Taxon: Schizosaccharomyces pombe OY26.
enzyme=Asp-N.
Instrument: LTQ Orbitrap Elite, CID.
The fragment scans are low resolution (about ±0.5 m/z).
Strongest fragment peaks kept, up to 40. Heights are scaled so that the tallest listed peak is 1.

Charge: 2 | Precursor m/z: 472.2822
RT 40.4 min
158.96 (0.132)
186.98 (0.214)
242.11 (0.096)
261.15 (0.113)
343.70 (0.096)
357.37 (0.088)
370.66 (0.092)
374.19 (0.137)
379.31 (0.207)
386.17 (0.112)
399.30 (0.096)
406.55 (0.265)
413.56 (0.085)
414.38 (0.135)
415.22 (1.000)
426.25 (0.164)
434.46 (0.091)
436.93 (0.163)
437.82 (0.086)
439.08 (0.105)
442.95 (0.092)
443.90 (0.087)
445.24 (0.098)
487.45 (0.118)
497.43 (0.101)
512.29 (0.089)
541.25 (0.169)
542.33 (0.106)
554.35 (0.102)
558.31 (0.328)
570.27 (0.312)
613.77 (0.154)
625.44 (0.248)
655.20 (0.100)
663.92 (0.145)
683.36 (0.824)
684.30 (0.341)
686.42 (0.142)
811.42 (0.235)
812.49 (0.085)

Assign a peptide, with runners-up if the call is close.
DAAKAILKN
Certainty: 99%
Other possibilities: none found

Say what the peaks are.
158.96 a2
186.98 b2
261.15 y2
343.70 y6++
374.19 y3
379.31 y7++
386.17 b4
415.22 y8++
541.25 y5-NH3
558.31 y5
570.27 b6
683.36 b7
684.30 b7 M+1
686.42 y6
811.42 b8
812.49 b8 M+1